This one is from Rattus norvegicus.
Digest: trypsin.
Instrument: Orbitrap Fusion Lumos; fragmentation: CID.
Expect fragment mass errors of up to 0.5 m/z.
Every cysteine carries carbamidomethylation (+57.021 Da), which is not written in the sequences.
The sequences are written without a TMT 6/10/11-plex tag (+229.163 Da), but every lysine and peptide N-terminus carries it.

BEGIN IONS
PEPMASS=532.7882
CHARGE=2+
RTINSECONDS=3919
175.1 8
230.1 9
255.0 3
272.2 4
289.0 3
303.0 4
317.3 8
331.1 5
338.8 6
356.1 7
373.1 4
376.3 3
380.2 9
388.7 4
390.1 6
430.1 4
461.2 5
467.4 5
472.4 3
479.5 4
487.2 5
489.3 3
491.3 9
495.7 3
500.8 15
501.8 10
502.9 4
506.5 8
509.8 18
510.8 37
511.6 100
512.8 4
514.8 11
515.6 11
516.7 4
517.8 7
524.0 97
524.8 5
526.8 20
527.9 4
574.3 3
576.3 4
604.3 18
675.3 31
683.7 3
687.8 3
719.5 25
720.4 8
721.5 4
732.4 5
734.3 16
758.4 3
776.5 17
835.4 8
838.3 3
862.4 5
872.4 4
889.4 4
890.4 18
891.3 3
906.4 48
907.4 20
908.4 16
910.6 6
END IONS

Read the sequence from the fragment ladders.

The precursor ion at m/z 532.7882 carries charge 2+, so its neutral mass is 1063.562 Da.

y ladder from the C-terminus, baseline water + proton = 19.018:
y1 175.1: +156.1 = R
y3 390.1: +215.0 = a mass that would fit N + T, or Q + S
y4 461.2: +71.1 = A
y5 574.3: +113.1 = L/I
y6 734.3: +160.0 = C(+57.02)
Subtract the last y ion from the whole peptide (MH+): 330.3 = T with the terminal +229.16

b-ion series, N-terminus onward, starting at 1.007 (a proton):
b1 331.1: +330.1 = T with the terminal +229.16
b2 491.3: +160.2 = C(+57.02)
b3 604.3: +113.0 = L/I
b4 675.3: +71.0 = A
b5 776.5: +101.2 = T
b6 890.4: +113.9 = N
Remainder from the last b ion to MH+ minus water: 156.2 = R

Record: peptide TCIATNR, matched; mass 1063.565 Da, calculated. These steps cannot tell L from I.

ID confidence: firm
Ions assigned:
175.1  y1
272.2  y2-NH3
331.1  b1
390.1  y3
461.2  y4
491.3  b2
524.0  prec-H2O 2+
574.3  y5
576.3  a3
604.3  b3
675.3  b4
734.3  y6
758.4  b5-H2O
776.5  b5
862.4  a6
872.4  b6-H2O
890.4  b6
891.3  b6 isotope